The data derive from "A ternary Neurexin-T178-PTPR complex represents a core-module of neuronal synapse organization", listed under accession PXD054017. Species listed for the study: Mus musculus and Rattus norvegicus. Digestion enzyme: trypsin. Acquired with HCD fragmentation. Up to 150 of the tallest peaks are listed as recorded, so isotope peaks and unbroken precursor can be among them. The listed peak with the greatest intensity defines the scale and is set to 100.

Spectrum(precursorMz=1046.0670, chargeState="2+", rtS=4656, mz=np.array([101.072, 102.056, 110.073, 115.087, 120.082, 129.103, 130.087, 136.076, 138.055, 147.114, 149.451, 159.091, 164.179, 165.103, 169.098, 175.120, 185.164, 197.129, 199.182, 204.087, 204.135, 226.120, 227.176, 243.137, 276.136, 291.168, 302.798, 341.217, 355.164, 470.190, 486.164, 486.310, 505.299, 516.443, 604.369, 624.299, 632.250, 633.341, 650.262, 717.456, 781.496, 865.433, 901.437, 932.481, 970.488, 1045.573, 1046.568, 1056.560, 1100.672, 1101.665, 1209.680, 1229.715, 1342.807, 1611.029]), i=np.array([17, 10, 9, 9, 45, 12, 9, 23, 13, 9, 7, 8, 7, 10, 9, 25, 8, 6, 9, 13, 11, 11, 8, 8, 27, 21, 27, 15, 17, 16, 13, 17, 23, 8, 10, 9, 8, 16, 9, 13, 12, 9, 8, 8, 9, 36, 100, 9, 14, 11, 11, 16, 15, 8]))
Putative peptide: FQQMDVLEGLNVLVTISGK
Est. probability: 0.99
Modifications: none | Chemical formula: C93H155N23O29S | Precursor error: +5.4 ppm | Cleavages seen: 11 of 18 | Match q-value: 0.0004
Assigned peaks: y1 (147.114), y2 (204.135), y3 (291.168), y5 (505.299), y6 (604.369), y7 (717.456), y11 (1100.672), y12 (1229.715), y13 (1342.807), b2 (276.136), b5 (650.262), y1-H2O (129.103), y1-NH3 (130.087), b5-H2O (632.250), immonium Q (101.072), immonium E (102.056), immonium F (120.082)